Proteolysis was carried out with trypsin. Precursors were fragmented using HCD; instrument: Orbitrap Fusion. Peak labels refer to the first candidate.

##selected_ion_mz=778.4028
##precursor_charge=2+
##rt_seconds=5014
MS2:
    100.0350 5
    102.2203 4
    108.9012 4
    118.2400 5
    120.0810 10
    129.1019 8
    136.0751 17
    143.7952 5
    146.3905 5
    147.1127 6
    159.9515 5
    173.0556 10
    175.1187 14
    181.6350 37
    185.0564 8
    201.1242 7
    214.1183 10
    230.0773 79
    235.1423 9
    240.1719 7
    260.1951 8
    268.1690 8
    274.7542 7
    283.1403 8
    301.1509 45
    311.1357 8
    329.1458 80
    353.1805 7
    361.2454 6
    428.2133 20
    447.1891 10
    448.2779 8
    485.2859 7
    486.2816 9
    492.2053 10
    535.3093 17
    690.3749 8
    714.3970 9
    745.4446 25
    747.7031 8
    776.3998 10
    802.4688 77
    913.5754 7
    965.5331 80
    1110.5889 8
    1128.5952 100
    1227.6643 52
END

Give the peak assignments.
mz,ion
1128.5952,y10
329.1458,b4
965.5331,y9
230.0773,b3
802.4688,y8
1227.6643,y11
301.1509,a4
745.4446,y7
428.2133,b5
535.3093,y5
136.0751,imm(Y)
173.0556,b2
214.1183,GGV internal
311.1357,b4-H2O
260.1951,y2
1110.5889,y10-H2O
448.2779,y4
129.1019,y1-H2O
201.1242,IS internal
361.2454,y3
147.1127,y1

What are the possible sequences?
DGGVVYYGPISSTIK
Match confidence: 99%
Other candidates: none close

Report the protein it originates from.
Transmembrane protein (AXX17_At2g32450, A0A178VR57), residues 83 to 97 (other genes whose proteins hold it: 1).

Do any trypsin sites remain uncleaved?
None were missed.

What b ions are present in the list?
b2, b3, b4 and b5.